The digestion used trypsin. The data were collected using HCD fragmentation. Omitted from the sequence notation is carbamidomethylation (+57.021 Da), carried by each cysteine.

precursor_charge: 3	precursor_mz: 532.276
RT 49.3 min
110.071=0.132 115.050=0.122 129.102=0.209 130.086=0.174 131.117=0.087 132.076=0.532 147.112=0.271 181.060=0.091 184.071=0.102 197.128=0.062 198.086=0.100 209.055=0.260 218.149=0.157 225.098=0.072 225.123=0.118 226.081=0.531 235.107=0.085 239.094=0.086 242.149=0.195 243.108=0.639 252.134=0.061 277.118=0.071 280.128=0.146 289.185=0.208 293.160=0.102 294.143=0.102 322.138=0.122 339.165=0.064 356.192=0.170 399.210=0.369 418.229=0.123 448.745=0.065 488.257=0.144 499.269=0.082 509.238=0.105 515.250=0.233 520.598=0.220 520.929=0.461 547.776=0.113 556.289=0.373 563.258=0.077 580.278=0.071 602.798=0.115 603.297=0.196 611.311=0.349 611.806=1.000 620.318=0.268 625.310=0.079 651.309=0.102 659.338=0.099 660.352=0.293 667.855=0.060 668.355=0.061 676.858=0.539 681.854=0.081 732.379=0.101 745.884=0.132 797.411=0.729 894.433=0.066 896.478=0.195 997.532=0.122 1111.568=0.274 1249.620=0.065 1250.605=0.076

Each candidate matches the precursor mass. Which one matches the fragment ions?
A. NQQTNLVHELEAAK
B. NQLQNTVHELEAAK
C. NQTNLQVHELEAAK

It is B, NQLQNTVHELEAAK. Matched b and y ion counts: 11 for A, 17 for B and 11 for C.

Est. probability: 99%
Fragment ions:
110.071,imm H
129.102,y1-H2O
130.086,y1-NH3
147.112,y1
218.149,y2
225.098,b2-H2O
226.081,b2-NH3
242.149,internal-QL
243.108,b2
289.185,y3
339.165,b3-NH3
356.192,b3
399.210,y7 2+
418.229,y4
448.745,y8 2+
499.269,y9 2+
547.776,y10-NH3 2+
556.289,y10 2+
580.278,b5-H2O
611.311,y11-H2O 2+
611.806,y11-NH3 2+
620.318,y11 2+
660.352,y6
667.855,y12-H2O 2+
668.355,y12-H2O 2+ 13C
676.858,y12 2+
732.379,y13-NH3 2+
797.411,y7
896.478,y8
997.532,y9
1111.568,y10